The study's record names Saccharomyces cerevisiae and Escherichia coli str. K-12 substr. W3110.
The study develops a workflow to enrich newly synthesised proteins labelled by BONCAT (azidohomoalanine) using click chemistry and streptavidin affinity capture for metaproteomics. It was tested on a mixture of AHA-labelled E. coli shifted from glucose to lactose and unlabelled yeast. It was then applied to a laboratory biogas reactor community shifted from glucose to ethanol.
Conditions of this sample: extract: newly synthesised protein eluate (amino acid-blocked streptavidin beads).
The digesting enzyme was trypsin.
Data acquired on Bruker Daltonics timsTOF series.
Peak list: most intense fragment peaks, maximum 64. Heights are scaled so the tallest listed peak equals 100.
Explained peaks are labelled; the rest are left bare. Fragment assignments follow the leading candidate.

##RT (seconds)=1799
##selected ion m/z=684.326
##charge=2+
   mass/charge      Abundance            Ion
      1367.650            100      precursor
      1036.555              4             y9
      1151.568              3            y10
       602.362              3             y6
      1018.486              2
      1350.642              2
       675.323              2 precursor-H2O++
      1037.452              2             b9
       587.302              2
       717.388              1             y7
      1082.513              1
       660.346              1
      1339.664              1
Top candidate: SEDRYDLSAVGR [0.90]
Mods: none
Formula: C56H90N18O22
Calculated mass: 1366.6477 Da
Intensity explained: 93%
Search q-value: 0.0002
Taxon: Escherichia coli
Measured neutral mass: 1366.637 Da
Residues the ladder does not order: S1-E2, R4-Y5, L7-A9, V10-R12